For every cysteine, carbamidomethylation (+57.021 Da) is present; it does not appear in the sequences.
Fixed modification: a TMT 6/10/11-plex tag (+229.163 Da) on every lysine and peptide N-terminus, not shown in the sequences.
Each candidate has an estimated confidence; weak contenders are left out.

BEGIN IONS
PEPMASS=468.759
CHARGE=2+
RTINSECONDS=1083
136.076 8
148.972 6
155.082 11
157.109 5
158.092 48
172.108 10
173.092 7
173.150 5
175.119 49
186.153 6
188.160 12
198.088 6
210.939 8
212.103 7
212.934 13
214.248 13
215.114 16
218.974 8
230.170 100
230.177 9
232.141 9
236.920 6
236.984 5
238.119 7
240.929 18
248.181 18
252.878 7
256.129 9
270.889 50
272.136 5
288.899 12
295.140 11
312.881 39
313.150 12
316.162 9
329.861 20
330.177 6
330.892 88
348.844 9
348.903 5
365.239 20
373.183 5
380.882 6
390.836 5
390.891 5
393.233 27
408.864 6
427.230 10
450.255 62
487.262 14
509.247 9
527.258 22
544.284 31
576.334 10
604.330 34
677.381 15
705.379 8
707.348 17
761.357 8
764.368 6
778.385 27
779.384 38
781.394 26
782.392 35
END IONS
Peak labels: 175.119 [y1 +R] | 232.141 [y2 +G] | 487.262 [y5 +PGT] | 544.284 [y6 +G] | 393.233 [b1 +Y] | 450.255 [b2 +G] | 604.330 [b4 +PG] | 705.379 [b5 +T] | 157.109 [y1-H2O] | 158.092 [y1-NH3] | 215.114 [y2-NH3] | 316.162 [y3-NH3] | 373.183 [y4-NH3] | 527.258 [y6-NH3] | 365.239 [a1] | 576.334 [a4] | 677.381 [a5] | 212.103 [GPG internal] | 238.119 [PGT-H2O internal] | 256.129 [PGT internal] | 313.150 [GPGT internal] | 136.076 [Imm-Y] | 230.170 [tag ion]
Candidate peptides:
  YGPGTGR (0.99)
Bonds covered: 5 of 6 | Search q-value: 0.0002 | Order not shown by the fragments: P3-G4

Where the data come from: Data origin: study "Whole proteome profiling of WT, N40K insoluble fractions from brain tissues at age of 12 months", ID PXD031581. The sample was prepared from Mus musculus. Conditions of this sample: run type: fraction series; material: hippocampus; time: 12 months of age; extract: RIPA-insoluble fraction (8 M urea, 2% SDS); tmt mix: wild type and N40K transgenic; fraction: 36. The digesting enzyme was trypsin. These are HCD spectra acquired on Q Exactive HF.